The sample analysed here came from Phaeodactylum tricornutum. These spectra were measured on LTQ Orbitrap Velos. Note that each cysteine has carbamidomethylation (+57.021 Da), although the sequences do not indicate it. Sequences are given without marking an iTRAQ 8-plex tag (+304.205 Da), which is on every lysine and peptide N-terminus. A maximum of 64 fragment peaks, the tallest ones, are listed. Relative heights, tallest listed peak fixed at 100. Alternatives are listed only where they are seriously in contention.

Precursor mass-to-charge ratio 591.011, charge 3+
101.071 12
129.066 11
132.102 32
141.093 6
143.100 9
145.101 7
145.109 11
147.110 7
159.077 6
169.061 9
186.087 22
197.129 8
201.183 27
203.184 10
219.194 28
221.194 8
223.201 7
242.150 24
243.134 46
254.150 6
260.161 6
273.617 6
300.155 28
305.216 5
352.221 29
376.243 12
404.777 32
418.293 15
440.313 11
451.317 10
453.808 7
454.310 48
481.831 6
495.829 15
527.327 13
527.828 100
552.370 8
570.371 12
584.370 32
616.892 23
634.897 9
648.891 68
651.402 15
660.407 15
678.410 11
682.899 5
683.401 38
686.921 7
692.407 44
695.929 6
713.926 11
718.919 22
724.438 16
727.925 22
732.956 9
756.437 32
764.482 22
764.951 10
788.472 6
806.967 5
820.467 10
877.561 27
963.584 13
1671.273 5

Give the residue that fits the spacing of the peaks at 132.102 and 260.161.
The gap equals 128.059 and corresponds to glutamine (Q), which has a residue mass of 128.059.

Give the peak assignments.
y1 (132.102), y2 (260.161), b2++ (404.777), b3++ (454.310), b4++ (527.828), b5++ (584.370), b6++ (648.891), b7++ (692.407), b8++ (727.925), b9++ (756.437), b10++ (820.467), y2-H2O (242.150), y2-NH3 (243.134), y3-NH3 (300.155), b7-H2O++ (683.401), b8-H2O++ (718.919), int. AG (129.066), int. SA (159.077), int. GQ (186.087), imm(Q) (101.071), intact tag (305.216)

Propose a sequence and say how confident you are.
{"AKVM[Oxidation]IESAGQL": "99%"}

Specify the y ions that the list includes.
y1 and y2.

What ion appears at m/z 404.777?
mz=404.777; ion=b2++; description=the first 2 residues (AK), charge 2+

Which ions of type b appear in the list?
b2, b3, b4, b5, b6, b7, b8, b9 and b10.